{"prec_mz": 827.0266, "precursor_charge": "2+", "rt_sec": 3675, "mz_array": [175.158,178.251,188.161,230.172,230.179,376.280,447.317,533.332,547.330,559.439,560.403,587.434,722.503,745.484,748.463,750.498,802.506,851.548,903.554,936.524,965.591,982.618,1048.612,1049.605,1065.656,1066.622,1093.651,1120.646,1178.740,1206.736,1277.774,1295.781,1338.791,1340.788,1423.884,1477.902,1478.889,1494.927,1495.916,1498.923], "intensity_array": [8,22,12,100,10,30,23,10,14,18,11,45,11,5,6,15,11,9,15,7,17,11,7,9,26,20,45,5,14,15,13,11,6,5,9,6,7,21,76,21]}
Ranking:
  (+229.16)-K(+229.16)YTGGQIAK(+229.16), 0.99
Modifications: a TMT 6/10/11-plex tag on the N-terminus, a TMT 6/10/11-plex tag on K1 and a TMT 6/10/11-plex tag on K9; Formula: C67[13C]12H132N15[15N]3O19; Monoisotopic mass: 1652.0230 Da; Intensity explained: 64%; Bonds covered: 8 of 8; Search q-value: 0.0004; Protein match: L-lactate permease (Dhaf_3406, B8FPJ2); Species: Desulfitobacterium hafniense; Neutral mass: 1652.039 Da; Residues whose order the peaks leave open: none
Fragment matches:
230.17  intact tag
376.28  y1
447.32  y2
547.33  b6^2
559.44  a1
560.40  y3
587.43  b1
722.50  a2
745.48  y5
750.50  b2
802.51  y6
851.55  b3
903.55  y7
965.59  b5
1048.61  y8-18
1065.66  a6
1066.62  y8
1093.65  b6
1178.74  a7
1206.74  b7
1277.77  b8

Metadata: The specimen is from Desulfitobacterium hafniense DCB-2. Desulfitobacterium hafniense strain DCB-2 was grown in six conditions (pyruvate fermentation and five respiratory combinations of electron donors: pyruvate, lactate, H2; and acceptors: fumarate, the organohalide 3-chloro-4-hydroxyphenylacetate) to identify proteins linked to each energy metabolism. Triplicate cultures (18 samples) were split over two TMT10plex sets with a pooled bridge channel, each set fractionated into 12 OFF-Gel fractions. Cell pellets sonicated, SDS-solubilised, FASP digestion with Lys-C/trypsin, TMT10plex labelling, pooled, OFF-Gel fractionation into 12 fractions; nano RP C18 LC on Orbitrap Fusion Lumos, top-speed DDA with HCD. Experimental condition: strain: DCB-2; material: cells; extract: OFF-Gel peptide fraction; fraction: 12. Proteins were cut into peptides with trypsin. Acquisition: HCD on Orbitrap Fusion Lumos.